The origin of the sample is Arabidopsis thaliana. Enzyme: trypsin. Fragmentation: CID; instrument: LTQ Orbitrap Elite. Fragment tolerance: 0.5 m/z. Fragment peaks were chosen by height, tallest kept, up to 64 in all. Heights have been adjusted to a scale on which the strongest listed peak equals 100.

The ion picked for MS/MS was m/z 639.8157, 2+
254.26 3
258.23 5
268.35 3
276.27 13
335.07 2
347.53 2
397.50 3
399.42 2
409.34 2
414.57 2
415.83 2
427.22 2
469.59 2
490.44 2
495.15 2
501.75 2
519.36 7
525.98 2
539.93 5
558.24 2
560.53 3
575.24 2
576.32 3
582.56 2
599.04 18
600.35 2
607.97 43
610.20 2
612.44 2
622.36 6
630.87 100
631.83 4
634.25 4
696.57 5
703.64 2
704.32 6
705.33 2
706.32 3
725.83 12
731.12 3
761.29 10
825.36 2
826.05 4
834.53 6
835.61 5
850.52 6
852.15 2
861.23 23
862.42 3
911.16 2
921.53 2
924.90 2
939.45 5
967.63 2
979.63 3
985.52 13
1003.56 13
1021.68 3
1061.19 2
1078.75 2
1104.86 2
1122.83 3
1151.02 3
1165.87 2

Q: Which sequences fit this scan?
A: EAVEM(ox)ALKDEK, 0.99

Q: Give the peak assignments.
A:
| m/z | ion |
|---|---|
| 258.23 | y2-H2O |
| 276.27 | y2 |
| 519.36 | y4 |
| 539.93 | y9++ |
| 576.32 | b5 |
| 630.87 | prec-H2O++ |
| 703.64 | y6 |
| 850.52 | y7 |
| 979.63 | y8 |
| 985.52 | b9-H2O |
| 1003.56 | b9 |

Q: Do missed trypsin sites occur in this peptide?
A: 1, after K8.

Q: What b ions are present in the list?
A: b5 and b9.